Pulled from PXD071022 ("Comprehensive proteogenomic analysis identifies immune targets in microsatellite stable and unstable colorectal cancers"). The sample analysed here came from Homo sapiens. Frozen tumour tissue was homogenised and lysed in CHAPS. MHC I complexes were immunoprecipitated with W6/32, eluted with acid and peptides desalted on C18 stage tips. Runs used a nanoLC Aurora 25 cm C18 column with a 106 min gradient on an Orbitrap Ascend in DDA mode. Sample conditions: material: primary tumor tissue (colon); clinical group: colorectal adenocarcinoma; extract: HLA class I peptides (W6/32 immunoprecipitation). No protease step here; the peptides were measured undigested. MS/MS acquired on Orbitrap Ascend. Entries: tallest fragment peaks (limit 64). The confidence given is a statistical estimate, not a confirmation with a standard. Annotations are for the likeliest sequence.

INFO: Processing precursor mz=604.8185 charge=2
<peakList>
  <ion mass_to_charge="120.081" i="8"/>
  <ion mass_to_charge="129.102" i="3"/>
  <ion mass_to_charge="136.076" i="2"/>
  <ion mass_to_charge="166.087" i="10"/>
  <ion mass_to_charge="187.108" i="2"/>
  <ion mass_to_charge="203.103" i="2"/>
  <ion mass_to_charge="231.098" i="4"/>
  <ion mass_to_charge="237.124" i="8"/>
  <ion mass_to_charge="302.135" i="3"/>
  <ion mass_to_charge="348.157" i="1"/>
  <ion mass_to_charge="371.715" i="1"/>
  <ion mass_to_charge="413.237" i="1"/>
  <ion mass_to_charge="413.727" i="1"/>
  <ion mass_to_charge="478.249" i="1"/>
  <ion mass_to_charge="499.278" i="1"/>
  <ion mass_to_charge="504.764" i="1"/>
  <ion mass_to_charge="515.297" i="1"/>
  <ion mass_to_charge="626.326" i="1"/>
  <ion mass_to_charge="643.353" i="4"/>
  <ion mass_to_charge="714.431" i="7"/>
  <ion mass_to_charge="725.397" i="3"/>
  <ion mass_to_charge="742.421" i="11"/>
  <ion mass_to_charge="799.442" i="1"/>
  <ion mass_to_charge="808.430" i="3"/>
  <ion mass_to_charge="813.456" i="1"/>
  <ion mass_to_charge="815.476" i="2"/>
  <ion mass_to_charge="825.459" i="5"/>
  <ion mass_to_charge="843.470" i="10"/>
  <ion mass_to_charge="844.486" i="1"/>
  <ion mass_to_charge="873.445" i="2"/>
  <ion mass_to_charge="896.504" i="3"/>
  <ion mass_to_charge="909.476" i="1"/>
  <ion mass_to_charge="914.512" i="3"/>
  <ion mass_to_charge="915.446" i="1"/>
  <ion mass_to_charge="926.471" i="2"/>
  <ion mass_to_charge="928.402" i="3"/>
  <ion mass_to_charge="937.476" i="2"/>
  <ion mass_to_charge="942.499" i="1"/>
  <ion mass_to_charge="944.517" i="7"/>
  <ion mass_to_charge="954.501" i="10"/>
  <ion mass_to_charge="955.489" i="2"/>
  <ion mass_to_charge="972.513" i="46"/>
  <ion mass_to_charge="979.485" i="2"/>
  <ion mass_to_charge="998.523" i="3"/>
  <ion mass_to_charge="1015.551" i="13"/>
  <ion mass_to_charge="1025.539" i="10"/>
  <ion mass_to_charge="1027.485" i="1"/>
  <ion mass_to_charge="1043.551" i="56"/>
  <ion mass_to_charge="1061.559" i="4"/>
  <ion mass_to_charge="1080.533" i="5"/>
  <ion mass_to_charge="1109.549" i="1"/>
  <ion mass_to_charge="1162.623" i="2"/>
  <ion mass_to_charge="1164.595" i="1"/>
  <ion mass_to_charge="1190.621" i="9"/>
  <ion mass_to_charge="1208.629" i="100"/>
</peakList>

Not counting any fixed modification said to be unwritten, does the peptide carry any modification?
No modification to report.

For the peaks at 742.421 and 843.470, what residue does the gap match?
Gap of 101.049 observed, consistent with residue mass 101.048 for threonine (T).

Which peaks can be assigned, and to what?
120.08: F immonium
166.09: y1+
203.10: int(TE-CO)
231.10: int(TE)
237.12: y2+
302.14: int(TEA)
348.16: y3-H2O+
371.72: b6++
413.24: b7-H2O++
413.73: b7-NH3++
478.25: b8-NH3++
515.30: b4+
626.33: b5-NH3+
643.35: b5+
714.43: a6+
725.40: b6-NH3+
742.42: b6+
815.48: a7+
825.46: b7-H2O+
843.47: b7+
944.52: a8+
954.50: b8-H2O+
955.49: b8-NH3+
972.51: b8+
979.49: y8+
1015.55: a9+
1025.54: b9-H2O+
1043.55: b9+
1080.53: y9+
1208.63: parent+

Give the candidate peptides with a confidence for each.
KTREQVTEAF
Estimated confidence: 0.99